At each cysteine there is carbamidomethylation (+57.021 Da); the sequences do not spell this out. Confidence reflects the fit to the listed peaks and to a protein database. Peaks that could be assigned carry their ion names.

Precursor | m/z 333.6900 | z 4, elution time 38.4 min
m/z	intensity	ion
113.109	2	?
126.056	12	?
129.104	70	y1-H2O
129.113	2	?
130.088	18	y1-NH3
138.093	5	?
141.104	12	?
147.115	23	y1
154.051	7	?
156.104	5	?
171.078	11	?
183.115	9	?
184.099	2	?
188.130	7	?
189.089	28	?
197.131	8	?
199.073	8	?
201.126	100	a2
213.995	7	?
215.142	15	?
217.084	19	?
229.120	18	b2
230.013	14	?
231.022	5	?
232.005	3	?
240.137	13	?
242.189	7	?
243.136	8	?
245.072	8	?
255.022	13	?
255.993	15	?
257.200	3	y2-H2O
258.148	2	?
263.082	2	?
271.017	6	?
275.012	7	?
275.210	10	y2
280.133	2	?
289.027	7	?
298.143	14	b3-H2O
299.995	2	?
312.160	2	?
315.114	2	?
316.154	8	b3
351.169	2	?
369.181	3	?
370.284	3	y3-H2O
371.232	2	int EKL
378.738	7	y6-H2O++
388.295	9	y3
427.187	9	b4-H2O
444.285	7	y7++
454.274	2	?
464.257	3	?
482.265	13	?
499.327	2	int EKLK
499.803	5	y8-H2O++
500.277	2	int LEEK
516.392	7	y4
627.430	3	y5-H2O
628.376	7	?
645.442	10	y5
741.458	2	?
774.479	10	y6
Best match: DLSELEEKLKK [0.90]
Mods: none; Chemical formula: C58H102N14O21; Precursor error: -2.6 ppm; Share of listed intensity explained: 53%; Protein match: Leucine carboxyl methyltransferase 1 (LCMT1, Q9UIC8); Measured neutral mass: 1330.731 Da

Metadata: Organism of origin: Homo sapiens. The proteins were cleaved with trypsin. For these spectra the fragmentation method was HCD.